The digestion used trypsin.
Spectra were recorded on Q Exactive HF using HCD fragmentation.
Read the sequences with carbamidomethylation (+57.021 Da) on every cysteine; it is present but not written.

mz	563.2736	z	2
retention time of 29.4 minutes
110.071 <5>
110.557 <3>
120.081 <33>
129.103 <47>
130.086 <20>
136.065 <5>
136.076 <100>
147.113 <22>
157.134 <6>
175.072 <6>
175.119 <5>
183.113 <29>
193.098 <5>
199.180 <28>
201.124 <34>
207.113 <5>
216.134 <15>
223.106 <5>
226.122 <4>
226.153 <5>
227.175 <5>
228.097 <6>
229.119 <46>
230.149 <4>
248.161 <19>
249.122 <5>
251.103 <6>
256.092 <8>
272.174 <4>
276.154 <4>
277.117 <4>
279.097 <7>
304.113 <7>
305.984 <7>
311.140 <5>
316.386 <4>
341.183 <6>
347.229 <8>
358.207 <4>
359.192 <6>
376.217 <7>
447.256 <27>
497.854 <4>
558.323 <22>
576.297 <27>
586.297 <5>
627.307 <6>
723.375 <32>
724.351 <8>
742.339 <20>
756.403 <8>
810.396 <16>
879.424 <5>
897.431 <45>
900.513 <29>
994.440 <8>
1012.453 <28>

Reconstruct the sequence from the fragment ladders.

The precursor sits at m/z 563.2736 with charge 2+, so the neutral mass is 1124.533 Da.

y series read C-terminus first; origin at water plus a proton (19.018):
y1 147.113: +128.095 = K
y2 248.161: +101.048 = T
y3 376.217: +128.056 = Q
y4 447.256: +71.039 = A
y5 576.297: +129.041 = E
y6 723.375: +147.078 = F
y7 810.396: +87.021 = S
y8 897.431: +87.035 = S
y9 1012.453: +115.022 = D
Step from the final y ion to the whole peptide (MH+): 113.09 = L/I

The assignment is LDSSFEAQTK, and calculation gives its mass as 1124.535 Da. These steps cannot tell L from I.

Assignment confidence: 99%
Peak assignments: imm. F (120.081); y1-H2O (129.103); y1-NH3 (130.086); y1 (147.113); internal SS (175.072); a2 (201.124); b2 (229.119); y2-H2O (230.149); y2 (248.161); internal FE-CO (249.122); internal FE (277.117); y3-H2O (358.207); y3-NH3 (359.192); y3 (376.217); y4 (447.256); y5 (576.297); y6 (723.375); y7 (810.396); y8-H2O (879.424); y8 (897.431); y9-H2O (994.440); y9 (1012.453)